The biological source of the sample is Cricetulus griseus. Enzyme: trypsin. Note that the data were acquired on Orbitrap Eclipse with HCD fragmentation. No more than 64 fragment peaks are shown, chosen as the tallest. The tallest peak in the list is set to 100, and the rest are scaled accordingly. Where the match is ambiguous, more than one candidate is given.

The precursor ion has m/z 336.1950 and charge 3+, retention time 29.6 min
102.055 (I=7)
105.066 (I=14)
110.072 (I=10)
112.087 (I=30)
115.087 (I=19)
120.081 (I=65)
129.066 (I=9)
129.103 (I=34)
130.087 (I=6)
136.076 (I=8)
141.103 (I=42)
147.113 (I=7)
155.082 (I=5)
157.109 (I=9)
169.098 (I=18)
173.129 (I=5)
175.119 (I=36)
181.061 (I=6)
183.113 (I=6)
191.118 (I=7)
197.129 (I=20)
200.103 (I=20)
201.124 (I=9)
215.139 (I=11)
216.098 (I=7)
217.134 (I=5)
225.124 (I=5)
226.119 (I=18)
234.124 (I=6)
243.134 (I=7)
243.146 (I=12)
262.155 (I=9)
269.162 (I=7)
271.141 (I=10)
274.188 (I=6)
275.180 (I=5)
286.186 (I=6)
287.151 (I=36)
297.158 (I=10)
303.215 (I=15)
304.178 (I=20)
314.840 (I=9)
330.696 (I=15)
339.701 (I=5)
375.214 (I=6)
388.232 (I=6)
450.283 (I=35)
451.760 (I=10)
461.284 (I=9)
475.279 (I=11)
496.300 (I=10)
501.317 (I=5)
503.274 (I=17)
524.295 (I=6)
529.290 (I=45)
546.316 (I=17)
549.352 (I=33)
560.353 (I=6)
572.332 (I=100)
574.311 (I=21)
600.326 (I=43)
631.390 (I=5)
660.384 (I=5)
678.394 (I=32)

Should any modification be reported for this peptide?
No, there is none to report.

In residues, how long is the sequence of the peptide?
The peptide is 8 residues long.

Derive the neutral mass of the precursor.
The m/z less the proton mass (1.00728), all multiplied by 3, is 1005.563 Da.

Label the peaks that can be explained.
102.055	imm E
112.087	imm R-NH3
120.081	imm F
157.109	y1-H2O
175.119	y1
216.098	b2
217.134	y3-NH3^2+
275.180	y4^2+
286.186	y2-NH3
303.215	y2
330.696	y5-H2O^2+
339.701	y5^2+
450.283	y3
451.760	y7-NH3^2+
549.352	y4
660.384	y5-H2O
678.394	y5

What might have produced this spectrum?
SQIEVFKR (almost certain, 99%)